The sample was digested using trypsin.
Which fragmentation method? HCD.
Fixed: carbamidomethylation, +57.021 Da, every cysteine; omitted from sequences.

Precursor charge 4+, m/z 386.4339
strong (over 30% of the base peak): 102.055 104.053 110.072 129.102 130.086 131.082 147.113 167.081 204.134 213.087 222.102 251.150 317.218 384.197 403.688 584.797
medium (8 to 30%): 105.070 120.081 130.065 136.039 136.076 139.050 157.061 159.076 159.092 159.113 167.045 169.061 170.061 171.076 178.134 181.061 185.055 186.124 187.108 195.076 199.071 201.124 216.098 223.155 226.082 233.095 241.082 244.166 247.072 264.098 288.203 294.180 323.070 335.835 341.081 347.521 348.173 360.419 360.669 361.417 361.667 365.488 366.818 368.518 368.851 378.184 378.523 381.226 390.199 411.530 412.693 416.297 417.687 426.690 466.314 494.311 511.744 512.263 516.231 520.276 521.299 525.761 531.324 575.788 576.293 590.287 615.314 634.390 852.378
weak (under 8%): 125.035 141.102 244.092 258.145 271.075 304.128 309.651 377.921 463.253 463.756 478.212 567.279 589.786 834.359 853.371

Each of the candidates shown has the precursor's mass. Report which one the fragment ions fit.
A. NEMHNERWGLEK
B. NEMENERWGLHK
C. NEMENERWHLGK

Answer: C (NEMENERWHLGK). How many b and y ions does each candidate match? 4 for A, 6 for B and 9 for C.

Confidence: near certain
Fragment ions:
102.06,imm. E
104.05,imm. M
110.07,imm. H
129.10,y(1)-H2O+
130.09,y(1)-NH3+
147.11,y(1)+
159.09,imm. W
159.11,y(3)++
186.12,y(2)-H2O+
187.11,y(2)-NH3+
204.13,y(2)+
216.10,a(2)+
226.08,b(2)-H2O+
244.09,b(2)+
317.22,y(3)+
390.20,y(9)+++
463.25,y(7)++
463.76,y(7)++ M+1
520.28,y(8)++
575.79,y(9)-H2O++
576.29,y(9)-H2O++ M+1
584.80,y(9)++